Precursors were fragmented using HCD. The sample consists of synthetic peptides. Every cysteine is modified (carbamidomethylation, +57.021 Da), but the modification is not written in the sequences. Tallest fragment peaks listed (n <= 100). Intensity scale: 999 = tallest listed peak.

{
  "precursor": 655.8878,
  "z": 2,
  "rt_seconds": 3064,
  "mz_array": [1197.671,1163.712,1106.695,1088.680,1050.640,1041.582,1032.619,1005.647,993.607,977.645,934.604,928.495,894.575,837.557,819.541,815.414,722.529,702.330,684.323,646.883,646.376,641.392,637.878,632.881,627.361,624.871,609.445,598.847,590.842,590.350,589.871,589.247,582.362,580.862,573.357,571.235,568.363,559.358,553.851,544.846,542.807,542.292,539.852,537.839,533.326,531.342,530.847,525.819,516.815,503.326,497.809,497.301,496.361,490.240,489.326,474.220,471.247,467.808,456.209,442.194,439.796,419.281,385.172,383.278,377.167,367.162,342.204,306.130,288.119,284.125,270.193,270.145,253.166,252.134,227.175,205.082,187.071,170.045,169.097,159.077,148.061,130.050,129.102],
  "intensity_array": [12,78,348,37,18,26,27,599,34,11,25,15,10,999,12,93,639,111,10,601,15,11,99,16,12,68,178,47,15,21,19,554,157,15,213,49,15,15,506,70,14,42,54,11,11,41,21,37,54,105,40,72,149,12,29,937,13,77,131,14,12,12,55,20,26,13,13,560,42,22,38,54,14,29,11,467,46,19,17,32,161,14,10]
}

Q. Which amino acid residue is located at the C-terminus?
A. E = glutamate.

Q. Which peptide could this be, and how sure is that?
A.
- LRLLLLDPATGE (0.99)

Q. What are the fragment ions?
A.
* 148.061 = y1
* 205.082 = y2
* 306.130 = y3
* 377.167 = y4
* 474.220 = y5
* 589.247 = y6
* 702.330 = y7
* 815.414 = y8
* 928.495 = y9
* 1041.582 = y10
* 270.193 = b2
* 383.278 = b3
* 496.361 = b4
* 609.445 = b5
* 722.529 = b6
* 837.557 = b7
* 419.281 = b7^2+
* 934.604 = b8
* 467.808 = b8^2+
* 1005.647 = b9
* 503.326 = b9^2+
* 1106.695 = b10
* 553.851 = b10^2+
* 1163.712 = b11
* 582.362 = b11^2+
* 130.050 = y1-H2O
* 187.071 = y2-H2O
* 288.119 = y3-H2O
* 456.209 = y5-H2O
* 571.235 = y6-H2O
* 684.323 = y7-H2O
* 253.166 = b2-NH3
* 819.541 = b7-H2O
* 1088.680 = b10-H2O
* 544.846 = b10-H2O^2+
* 573.357 = b11-H2O^2+
* 977.645 = a9
* 646.883 = precursor-H2O^2+
* 159.077 = int(TG)
* 169.097 = int(PA)
* 227.175 = int(LL)
* 252.134 = int(PAT-H2O)
* 270.145 = int(PAT)
* 284.125 = int(DPA)
* 342.204 = int(LLD)
* 385.172 = int(DPAT)

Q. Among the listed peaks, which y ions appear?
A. y1, y2, y3, y4, y5, y6, y7, y8, y9 and y10.

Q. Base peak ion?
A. The peak at m/z 837.557 belongs to b7, i.e. the first 7 residues (LRLLLLD), charge 1+.

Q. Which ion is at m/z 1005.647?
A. The annotation at m/z 1005.647 is b9, which stands for the first 9 residues (LRLLLLDPA), charge 1+.